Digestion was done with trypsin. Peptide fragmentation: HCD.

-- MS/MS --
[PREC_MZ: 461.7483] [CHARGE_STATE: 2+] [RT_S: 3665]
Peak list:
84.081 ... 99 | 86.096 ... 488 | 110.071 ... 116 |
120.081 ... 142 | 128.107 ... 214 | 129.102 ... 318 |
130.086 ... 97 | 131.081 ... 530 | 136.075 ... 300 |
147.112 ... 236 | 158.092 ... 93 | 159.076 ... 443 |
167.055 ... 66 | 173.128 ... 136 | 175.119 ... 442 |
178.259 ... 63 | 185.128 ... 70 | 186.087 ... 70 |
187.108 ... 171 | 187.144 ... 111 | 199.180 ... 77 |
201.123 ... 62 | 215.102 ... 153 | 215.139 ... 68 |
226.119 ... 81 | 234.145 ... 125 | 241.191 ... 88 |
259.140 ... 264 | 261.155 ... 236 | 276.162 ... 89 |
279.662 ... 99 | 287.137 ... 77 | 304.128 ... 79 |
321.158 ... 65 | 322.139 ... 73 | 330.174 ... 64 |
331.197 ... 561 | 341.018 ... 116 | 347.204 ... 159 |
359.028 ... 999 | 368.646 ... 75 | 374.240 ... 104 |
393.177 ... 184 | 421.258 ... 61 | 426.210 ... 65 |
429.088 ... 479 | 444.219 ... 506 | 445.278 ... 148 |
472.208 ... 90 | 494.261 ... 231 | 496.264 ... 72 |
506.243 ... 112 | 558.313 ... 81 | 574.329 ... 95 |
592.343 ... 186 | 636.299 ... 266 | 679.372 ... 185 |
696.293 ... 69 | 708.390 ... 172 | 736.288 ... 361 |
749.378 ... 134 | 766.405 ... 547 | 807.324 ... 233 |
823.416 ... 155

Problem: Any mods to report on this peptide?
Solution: The answer is no.

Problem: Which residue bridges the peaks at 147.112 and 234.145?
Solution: They sit 87.033 apart, and that matches serine (S) (residue mass 87.032).

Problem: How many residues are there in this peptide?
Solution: The peptide has 8 residues.

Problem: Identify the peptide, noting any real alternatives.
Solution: VDTLYPSK
Confidence: 0.99
Competing matches: n/a

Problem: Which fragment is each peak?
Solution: 84.081 Imm-K-NH3, 86.096 Imm-L/I, 129.102 y1-H2O, 130.086 y1-NH3, 136.075 Imm-Y, 147.112 y1, 187.108 a2, 215.102 b2, 234.145 y2, 331.197 y3, 494.261 y4, 708.390 y6, 823.416 y7
Another precursor seems to contribute: SASSFAINK, charge 2, m/z 462.74; its peaks: 159.076 b2, 261.155 y2, 374.240 y3, 445.278 y4, 592.343 y5, 679.372 y6, 766.405 y7